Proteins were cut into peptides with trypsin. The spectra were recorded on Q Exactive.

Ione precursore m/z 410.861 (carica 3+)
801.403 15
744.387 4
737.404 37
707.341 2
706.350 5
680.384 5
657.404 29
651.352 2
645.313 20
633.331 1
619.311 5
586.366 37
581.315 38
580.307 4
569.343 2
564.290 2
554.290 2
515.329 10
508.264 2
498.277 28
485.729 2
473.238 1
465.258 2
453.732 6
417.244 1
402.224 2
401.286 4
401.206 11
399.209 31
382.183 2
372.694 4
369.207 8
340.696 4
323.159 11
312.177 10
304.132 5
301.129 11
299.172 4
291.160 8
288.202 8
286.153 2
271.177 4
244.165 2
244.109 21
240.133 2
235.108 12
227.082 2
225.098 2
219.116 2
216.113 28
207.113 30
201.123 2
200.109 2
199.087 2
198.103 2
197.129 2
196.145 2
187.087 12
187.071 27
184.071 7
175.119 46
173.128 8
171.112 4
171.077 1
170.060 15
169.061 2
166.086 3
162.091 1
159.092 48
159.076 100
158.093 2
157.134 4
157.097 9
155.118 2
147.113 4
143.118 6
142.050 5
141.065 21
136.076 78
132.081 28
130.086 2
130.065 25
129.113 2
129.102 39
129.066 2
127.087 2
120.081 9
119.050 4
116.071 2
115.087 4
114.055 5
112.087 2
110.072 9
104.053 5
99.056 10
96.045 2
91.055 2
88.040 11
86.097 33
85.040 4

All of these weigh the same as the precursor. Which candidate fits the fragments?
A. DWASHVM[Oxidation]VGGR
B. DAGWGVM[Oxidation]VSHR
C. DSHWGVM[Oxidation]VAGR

The answer is B. Series b and y, matched ions: 1 for A, 12 for B and 1 for C.

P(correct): 99%
Peak identities: y1 (175.12) | y2 (312.18) | y3 (399.21) | y3²⁺ (200.11) | y4 (498.28) | y5 (645.31) | y5²⁺ (323.16) | y6 (744.39) | y6²⁺ (372.69) | y7 (801.40) | y7²⁺ (401.21) | b2 (187.07) | y1-NH3 (158.09) | y3-NH3 (382.18) | y5-CH4SO (581.32) | y5-CH4SO²⁺ (291.16) | y6-CH4SO (680.38) | y6-CH4SO²⁺ (340.70) | y7-CH4SO (737.40) | y7-CH4SO²⁺ (369.21) | y8-NH3²⁺ (485.73) | b2-H2O (169.06) | a1 (88.04) | a2 (159.08) | int(GWG) (301.13) | int(GVM[Oxidation]) (304.13) | M immonium (104.05) | H immonium (110.07) | R-NH3 immonium (112.09) | R immonium (129.11) | W immonium (159.09)